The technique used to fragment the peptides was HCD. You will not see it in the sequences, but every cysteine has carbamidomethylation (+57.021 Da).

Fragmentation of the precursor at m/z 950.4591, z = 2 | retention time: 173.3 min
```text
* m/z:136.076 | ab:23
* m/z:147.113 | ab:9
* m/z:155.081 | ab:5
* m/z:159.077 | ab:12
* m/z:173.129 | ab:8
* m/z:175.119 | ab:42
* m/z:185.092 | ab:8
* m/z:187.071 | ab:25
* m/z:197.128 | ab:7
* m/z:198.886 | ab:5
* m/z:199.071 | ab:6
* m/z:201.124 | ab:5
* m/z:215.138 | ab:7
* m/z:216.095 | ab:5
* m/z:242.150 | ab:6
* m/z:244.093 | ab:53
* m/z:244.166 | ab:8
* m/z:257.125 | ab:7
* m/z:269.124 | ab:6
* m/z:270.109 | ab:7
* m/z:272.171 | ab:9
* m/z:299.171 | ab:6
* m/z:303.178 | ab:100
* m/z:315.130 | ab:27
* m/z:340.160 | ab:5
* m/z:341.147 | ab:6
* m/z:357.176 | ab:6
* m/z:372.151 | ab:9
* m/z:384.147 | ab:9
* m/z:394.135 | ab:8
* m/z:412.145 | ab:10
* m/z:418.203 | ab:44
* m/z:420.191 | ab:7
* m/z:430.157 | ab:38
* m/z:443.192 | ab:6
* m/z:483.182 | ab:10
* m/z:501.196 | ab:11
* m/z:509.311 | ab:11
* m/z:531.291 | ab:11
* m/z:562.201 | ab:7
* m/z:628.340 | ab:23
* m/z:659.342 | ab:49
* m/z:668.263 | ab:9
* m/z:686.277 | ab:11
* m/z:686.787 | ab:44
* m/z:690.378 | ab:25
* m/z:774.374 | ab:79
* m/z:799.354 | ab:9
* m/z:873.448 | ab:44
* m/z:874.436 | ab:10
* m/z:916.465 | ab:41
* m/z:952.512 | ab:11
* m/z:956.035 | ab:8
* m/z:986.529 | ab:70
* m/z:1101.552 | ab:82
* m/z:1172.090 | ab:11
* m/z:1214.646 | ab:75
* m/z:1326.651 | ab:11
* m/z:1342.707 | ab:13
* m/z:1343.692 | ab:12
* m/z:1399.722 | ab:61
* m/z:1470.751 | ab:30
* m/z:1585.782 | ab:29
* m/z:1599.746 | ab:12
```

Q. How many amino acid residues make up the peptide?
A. Residues: 18.

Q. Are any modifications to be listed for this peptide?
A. No modification to report.

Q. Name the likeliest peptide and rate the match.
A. DAGADAGQLDLVDQIDQR
Certainty: 99%

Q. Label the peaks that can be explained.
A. 159.077 [a2+]; 175.119 [y1+]; 187.071 [b2+]; 216.095 [a3+]; 242.150 [internal-QL]; 244.093 [b3+]; 257.125 [internal-AGQ]; 299.171 [internal-GQL]; 303.178 [y2+]; 315.130 [b4+]; 357.176 [internal-QLD]; 372.151 [internal-DAGQ]; 412.145 [b5-H2O+]; 418.203 [y3+]; 430.157 [b5+]; 483.182 [b6-H2O+]; 501.196 [b6+]; 531.291 [y4+]; 659.342 [y5+]; 668.263 [b8-H2O+]; 686.277 [b8+]; 774.374 [y6+]; 799.354 [b9+]; 873.448 [y7+]; 986.529 [y8+]; 1101.552 [y9+]; 1214.646 [y10+]; 1342.707 [y11+]; 1399.722 [y12+]; 1470.751 [y13+]; 1585.782 [y14+]

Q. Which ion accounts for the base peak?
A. What appears at m/z 303.178 is y2+, namely the last 2 residues (QR), charge 1+.

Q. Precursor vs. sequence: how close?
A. Computed m/z 950.4558, giving +3.5 ppm error.

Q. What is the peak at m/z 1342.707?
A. Peak at m/z 1342.707, assigned y11+: the last 11 residues (QLDLVDQIDQR), charge 1+.

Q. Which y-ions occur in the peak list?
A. y1, y2, y3, y4, y5, y6, y7, y8, y9, y10, y11, y12, y13 and y14.